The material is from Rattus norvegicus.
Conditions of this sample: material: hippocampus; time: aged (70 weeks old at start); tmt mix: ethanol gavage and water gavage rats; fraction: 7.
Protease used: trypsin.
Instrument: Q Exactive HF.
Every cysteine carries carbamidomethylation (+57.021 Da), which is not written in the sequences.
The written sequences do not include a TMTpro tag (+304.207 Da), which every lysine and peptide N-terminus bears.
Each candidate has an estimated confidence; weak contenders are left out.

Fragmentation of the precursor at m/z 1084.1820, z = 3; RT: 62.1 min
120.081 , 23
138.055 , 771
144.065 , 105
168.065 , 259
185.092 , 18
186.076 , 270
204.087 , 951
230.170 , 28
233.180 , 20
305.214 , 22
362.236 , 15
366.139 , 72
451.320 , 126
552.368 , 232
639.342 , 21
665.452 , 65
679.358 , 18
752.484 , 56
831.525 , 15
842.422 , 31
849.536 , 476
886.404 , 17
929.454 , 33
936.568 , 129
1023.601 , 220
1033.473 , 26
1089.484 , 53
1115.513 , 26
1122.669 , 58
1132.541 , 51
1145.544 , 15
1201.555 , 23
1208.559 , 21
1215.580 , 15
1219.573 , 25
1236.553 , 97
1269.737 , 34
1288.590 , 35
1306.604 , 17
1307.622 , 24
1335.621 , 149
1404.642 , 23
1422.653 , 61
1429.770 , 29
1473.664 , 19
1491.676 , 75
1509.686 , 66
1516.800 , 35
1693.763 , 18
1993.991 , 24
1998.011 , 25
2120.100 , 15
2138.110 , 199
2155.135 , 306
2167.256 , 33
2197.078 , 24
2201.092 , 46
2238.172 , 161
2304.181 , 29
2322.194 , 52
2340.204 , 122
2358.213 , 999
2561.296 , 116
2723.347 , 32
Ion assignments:
451.320  y(1) +K
552.368  y(2) +T
665.452  y(3) +I
752.484  y(4) +S
849.536  y(5) +P
936.568  y(6) +S
1023.601  y(7) +S
1122.669  y(8) +V
1269.737  y(9) +F
1429.770  y(10) +C
1516.800  y(11) +S
362.236  b(1) +G
639.342  b(3) +NY
886.404  b(5) +SC
1033.473  b(6) +F
1132.541  b(7) +V
1219.573  b(8) +S
1306.604  b(9) +S
831.525  y(5)-H2O
1115.513  b(7)-NH3
1201.555  b(8)-H2O
1288.590  b(9)-H2O
1473.664  b(11)-NH3
138.055  oxonium HexNAc fragment
144.065  oxonium HexNAc fragment
168.065  oxonium HexNAc-2H2O
186.076  oxonium HexNAc-H2O
204.087  oxonium HexNAc
366.139  oxonium HexHexNAc
2155.135  Y0
2358.213  Y1
2561.296  Y2
2723.347  Y3
185.092  int(SP)
120.081  imm F
305.214  whole tag
Rank 1: GN(+1095.40)YSCFVSSPSITK, probability 90%
Modifications: an N-glycan of composition HexNAc3Hex3 on N2
Theoretical neutral mass: 3249.5242 Da
Precursor error: -0.0 ppm
Share of listed intensity explained: 79%
Bonds covered: 12 of 13
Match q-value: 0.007
Protein's organism: Rattus norvegicus
Observed mass: 3249.524 Da
Order not shown by the fragments: N2-Y3